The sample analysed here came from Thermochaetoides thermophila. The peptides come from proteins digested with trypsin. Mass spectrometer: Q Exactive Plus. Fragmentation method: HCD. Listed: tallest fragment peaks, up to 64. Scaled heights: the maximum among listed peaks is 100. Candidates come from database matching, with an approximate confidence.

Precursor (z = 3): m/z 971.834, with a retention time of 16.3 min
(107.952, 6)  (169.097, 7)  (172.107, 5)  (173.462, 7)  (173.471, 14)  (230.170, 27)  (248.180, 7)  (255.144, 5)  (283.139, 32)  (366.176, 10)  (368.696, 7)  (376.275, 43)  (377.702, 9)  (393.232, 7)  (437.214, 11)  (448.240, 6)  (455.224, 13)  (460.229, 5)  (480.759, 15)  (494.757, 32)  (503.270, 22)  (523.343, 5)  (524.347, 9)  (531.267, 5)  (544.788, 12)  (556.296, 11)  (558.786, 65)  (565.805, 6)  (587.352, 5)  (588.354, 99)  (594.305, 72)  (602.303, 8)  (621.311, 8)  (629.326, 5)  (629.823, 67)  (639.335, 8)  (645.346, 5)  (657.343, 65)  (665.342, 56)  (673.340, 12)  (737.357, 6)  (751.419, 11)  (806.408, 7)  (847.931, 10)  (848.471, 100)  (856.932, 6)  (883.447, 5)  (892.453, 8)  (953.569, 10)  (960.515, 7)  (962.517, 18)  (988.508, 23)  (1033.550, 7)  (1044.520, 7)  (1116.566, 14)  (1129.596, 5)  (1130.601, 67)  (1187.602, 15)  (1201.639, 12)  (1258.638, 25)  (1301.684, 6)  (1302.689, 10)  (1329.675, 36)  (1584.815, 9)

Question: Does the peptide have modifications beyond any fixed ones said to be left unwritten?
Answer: Yes, list a TMT 6/10/11-plex tag on the N-terminus and a TMT 6/10/11-plex tag on K23.

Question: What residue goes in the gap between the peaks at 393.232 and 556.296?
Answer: The difference is 163.064, which corresponds to tyrosine (Y), residue mass 163.063.

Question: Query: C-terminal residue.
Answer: K = lysine.

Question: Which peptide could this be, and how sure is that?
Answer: (+229.16)-YYTPPHQAAAPGQTAPANPYPDK(+229.16) (high)

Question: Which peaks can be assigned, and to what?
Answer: 169.097 AP internal, 230.170 intact tag, 283.139 PGQ internal, 376.275 y1, 393.232 b1, 455.224 PGQTA internal, 460.229 PPHQ internal, 494.757 b6++, 531.267 PPHQA internal, 556.296 b2, 558.786 b7++, 565.805 y8++, 588.354 y3, 594.305 b8++, 602.303 PPHQAA internal, 621.311 b9-NH3++, 629.823 b9++, 639.335 b3-H2O, 657.343 b3, 665.342 b10++, 751.419 y4, 806.408 b13++, 847.931 b14-H2O++, 848.471 y5, 856.932 b14++, 883.447 b15-H2O++, 892.453 b15++, 960.515 a6, 962.517 y6, 988.508 b6, 1033.550 y7, 1116.566 b7, 1130.601 y8, 1187.602 b8, 1201.639 y9, 1258.638 b9, 1301.684 a10, 1302.689 y10, 1329.675 b10, 1584.815 y13

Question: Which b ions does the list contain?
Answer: b1, b2, b3, b6, b7, b8, b9, b10, b13, b14 and b15.